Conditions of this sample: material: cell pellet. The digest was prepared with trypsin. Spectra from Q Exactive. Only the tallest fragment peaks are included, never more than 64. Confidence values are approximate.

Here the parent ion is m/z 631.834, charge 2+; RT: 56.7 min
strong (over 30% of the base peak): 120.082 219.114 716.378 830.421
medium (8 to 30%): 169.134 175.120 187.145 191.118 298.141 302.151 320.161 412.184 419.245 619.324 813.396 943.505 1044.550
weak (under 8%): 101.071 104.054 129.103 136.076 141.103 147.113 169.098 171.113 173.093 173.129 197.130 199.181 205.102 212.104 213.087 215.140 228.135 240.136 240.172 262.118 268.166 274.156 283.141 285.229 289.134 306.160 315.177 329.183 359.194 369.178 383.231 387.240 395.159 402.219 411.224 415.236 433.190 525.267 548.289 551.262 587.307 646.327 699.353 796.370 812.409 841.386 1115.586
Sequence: FATINPAEIMR
Reliability: confident, 99%
Modified residues: none
Elemental formula: C56H91N15O16S
Matched intensity: 85%
Bond coverage: 10 of 10
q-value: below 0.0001
Protein match: N-acetylglucosamine-6-phosphate deacetylase (nagA, A0A0B7H168)
Position in protein: 342-352
Neutral mass: 1261.653 Da
Labelled peaks: 104.054 -> immonium M | 120.082 -> immonium F | 141.103 -> internal PA-CO | 169.098 -> internal PA | 173.093 -> internal AT | 175.120 -> y1 | 187.145 -> internal TI-CO | 191.118 -> a2 | 197.130 -> internal TI-H2O | 212.104 -> internal NP | 215.140 -> internal TI | 219.114 -> b2 | 228.135 -> internal IN | 283.141 -> internal NPA | 289.134 -> y2-NH3 | 298.141 -> internal PAE | 302.151 -> b3-H2O | 306.160 -> y2 | 320.161 -> b3 | 329.183 -> internal TIN | 402.219 -> y3-NH3 | 411.224 -> internal PAEI | 412.184 -> internal NPAE | 415.236 -> b4-H2O | 419.245 -> y3 | 548.289 -> y4 | 619.324 -> y5 | 699.353 -> y6-NH3 | 716.378 -> y6 | 812.409 -> y7-H2O | 813.396 -> y7-NH3 | 830.421 -> y7 | 943.505 -> y8 | 1044.550 -> y9 | 1115.586 -> y10